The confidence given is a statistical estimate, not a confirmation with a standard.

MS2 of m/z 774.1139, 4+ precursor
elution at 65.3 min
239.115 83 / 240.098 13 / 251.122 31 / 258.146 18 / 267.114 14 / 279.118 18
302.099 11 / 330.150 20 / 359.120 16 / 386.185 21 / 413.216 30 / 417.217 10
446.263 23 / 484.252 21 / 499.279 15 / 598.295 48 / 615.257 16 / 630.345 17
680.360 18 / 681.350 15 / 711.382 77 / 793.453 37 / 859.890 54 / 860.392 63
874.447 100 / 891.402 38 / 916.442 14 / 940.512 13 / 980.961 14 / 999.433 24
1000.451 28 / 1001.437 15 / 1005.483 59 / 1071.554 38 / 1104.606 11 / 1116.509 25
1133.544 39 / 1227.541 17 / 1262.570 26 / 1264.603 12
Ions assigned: y7 (874.447); b2 (239.115); y6 (711.382); b15^2 isotope (860.392); y8 (1005.483); b15^2 (859.890); y5 (598.295); b9 (1133.544); b7 (891.402); y3 (413.216); y10 (1262.570); b9-NH3 (1116.509); y4 (484.252); b3 (386.185); y2-H2O (258.146); internal GADD (359.120); b5 (615.257); b17^2 (980.961); b16^2 (916.442); internal ADD (302.099)
Candidate sequences:
* THFNDYLKNNIGADDIEQMYLNAHEK (0.99)
Mods: none | Calculated mass: 3092.4298 Da | Bonds covered: 14 of 25 | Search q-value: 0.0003 | Source protein: 60S ribosomal protein L5, putative (PF3D7_1424100, Q8ILL3) | Location: 220-245 | Precursor neutral mass: 3092.426 Da | Residues whose order the peaks leave open: T1-H2, N4-D5, Y6-L7, K8-N9, N10-D15, H24-K26

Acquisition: The sample was prepared from Plasmodium falciparum 3D7. Recorded for this sample: strain: 3D7. Proteins were proteolysed with trypsin. Setup: Q Exactive HF-X, HCD.